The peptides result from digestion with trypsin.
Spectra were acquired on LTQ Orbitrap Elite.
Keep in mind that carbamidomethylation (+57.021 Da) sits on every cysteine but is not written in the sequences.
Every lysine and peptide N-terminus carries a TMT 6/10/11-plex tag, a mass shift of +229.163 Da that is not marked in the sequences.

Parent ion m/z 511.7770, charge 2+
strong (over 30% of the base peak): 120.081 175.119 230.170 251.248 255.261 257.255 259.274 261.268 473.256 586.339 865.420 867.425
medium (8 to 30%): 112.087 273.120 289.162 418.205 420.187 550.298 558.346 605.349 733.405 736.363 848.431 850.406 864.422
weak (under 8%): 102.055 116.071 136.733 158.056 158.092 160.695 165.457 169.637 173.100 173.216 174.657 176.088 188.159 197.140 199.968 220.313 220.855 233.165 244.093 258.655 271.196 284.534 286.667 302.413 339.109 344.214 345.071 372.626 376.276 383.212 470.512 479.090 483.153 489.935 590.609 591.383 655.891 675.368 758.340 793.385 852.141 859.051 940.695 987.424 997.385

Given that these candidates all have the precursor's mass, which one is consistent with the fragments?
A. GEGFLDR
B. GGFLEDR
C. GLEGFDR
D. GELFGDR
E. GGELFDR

Candidate E: GGELFDR. Count the b and y ions that match: 6 for A, 5 for B, 5 for C, 4 for D and 8 for E.

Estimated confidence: 95%
Ion assignments:
y1 175.119
y4 550.298
y6 736.363
b2 344.214
b3 473.256
b4 586.339
b5 733.405
b6 848.431
y1-NH3 158.092
y2-NH3 273.120
y3-NH3 420.187
a4 558.346
immonium E 102.055
immonium R-NH3 112.087
immonium F 120.081
cleaved tag 230.170